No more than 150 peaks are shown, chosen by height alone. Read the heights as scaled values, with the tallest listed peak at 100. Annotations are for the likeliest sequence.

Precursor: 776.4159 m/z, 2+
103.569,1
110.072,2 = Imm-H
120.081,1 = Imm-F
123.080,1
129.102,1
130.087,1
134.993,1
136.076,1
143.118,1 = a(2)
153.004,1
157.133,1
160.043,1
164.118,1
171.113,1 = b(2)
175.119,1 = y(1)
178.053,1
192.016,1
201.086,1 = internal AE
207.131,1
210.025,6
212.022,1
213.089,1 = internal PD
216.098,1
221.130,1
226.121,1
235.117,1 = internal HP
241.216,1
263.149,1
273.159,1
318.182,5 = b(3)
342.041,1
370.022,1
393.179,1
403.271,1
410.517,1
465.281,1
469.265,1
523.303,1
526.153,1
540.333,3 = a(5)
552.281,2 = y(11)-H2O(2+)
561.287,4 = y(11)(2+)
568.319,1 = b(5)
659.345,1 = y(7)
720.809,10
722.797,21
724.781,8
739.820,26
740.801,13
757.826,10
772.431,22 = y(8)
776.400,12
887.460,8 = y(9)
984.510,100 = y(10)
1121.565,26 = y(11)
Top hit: VAFIHPDLGLGGAER (0.90)
Mods: none
Chemical formula: C70H110N20O20
Monoisotopic mass: 1550.8205 Da
Error: -2.1 ppm
Explained intensity: 60%
Backbone bonds with an ion: 8 of 14
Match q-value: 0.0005
Species: Chlamydomonas reinhardtii
Measured neutral mass: 1550.817 Da
Order not fixed by the main ion series: V1-A2, G9-E14

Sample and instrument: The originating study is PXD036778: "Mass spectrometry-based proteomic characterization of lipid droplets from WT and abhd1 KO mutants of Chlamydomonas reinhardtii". Taxonomy: Chlamydomonas reinhardtii. Sample details: material: isolated lipid droplets; treatment: nitrogen starvation; genotype: abhd1-2 knockout. Proteins were digested with trypsin. Spectra from Q Exactive HF.